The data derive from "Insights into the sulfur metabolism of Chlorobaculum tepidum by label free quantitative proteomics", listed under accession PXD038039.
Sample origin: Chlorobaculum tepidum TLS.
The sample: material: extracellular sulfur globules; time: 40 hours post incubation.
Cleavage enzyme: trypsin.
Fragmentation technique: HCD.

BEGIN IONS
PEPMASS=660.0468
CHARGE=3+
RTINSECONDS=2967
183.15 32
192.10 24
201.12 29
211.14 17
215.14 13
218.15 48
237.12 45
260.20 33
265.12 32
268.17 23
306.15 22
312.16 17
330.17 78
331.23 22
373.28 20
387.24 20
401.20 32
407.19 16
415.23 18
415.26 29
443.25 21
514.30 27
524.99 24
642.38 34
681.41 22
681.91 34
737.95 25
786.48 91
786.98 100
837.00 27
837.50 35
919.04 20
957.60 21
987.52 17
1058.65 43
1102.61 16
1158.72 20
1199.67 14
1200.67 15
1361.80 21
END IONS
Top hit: AAYTPLGFVTKEDIVLLK
Certainty: 0.99
Modifications: none
Calculated mass: 1977.1187 Da
Explained intensity: 47%
From protein: Carboxyl-terminal protease (prc, Q8KDJ6)
Residues: 551-568
Taxon: Chlorobaculum tepidum
Observed mass: 1977.119 Da
Residues the ladder does not order: A1-Y3, G7-V9, E12-V15, L17-K18
Peak labels: y2 260.20; internal PLG 268.17; b3 306.15; y3 373.28; b4 407.19; y7 2+ 415.26; y12 2+ 681.41; y12 2+ M+1 681.91; y13 2+ 737.95; y14 2+ 786.48; y14 2+ M+1 786.98; y15 2+ 837.00; y15 2+ M+1 837.50; y8 957.60; y9 1058.65; y12 1361.80